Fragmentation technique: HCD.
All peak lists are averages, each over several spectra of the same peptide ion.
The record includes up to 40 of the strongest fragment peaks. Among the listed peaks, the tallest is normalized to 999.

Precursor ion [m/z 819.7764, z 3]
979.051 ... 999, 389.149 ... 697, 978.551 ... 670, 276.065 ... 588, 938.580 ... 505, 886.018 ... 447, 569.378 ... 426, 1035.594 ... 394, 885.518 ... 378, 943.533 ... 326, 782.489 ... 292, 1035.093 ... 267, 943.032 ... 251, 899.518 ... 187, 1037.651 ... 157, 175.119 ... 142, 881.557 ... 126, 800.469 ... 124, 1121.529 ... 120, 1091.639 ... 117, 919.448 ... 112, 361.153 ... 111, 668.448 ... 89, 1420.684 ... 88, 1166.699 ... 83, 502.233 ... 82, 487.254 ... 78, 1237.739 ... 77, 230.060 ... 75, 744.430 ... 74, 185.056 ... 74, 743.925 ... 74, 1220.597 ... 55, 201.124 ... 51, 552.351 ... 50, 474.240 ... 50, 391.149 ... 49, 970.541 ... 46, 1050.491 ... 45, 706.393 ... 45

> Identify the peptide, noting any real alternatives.
C[Carbamidomethyl]DLIADGIIGAVAEVGVNVPVVVR and a sodium ion in place of a proton (+21.982 Da), position not fixed by the fragments
Assignment confidence: near certain

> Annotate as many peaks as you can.
y1 +R: 175.119
y5: 569.378
y6 +V: 668.448
y7 +N: 782.489
y8 +V: 881.557
y9 +G: 938.580
y10 +V: 1037.651
y11 +E: 1166.699
y12 +A: 1237.739
y19++: 943.032
y20++ +A: 978.551
y21++ +I: 1035.093
y22++ +L: 1091.639
b2 +C[Carbamidomethyl]D: 276.065
b3 +L: 389.149
b4 +I: 502.233
b10: 1050.491
b11 +A: 1121.529
b12 +V: 1220.597
b14 +AE: 1420.684
y5-NH3: 552.351
a3: 361.153
a4: 474.240
y19++ 13C: 943.533
y20++ 13C: 979.051
y21++ 13C: 1035.594

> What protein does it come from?
Succinate--CoA ligase [ADP-forming] subunit beta (sucC, P0A836), residues 325 to 348.